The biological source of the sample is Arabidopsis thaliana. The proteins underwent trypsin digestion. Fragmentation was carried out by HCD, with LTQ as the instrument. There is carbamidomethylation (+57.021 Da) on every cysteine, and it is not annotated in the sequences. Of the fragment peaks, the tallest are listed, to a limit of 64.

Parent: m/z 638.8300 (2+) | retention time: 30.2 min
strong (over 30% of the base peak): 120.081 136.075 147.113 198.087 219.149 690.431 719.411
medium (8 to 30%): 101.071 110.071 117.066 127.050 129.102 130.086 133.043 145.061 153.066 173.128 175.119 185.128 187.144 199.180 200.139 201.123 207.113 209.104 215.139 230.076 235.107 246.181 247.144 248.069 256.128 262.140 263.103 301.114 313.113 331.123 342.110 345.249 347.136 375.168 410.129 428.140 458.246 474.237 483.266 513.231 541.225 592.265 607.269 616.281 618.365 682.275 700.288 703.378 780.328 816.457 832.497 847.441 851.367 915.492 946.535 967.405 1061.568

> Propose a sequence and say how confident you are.
GSADNITCIVVK
Confidence in the match: confident, 99%
Could also be: none in contention

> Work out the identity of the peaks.
- 147.113: y1
- 246.181: y2
- 345.249: y3
- 618.365: y5
- 719.411: y6
- 832.497: y7
- 946.535: y8
- 1061.568: y9
- 145.061: b2
- 331.123: b4
- 129.102: y1-H2O
- 130.086: y1-NH3
- 127.050: b2-H2O
- 198.087: b3-H2O
- 313.113: b4-H2O
- 428.140: b5-NH3
- 541.225: b6-NH3
- 117.066: a2
- 301.114: internal-ADN
- 375.168: internal-ITC
- 474.237: internal-TCIV
- 133.043: Imm-C(cam)

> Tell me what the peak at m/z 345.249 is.
m/z 345.249 is identified as y3, representing the last 3 residues (VVK), charge 1+.

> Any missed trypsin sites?
Zero missed sites.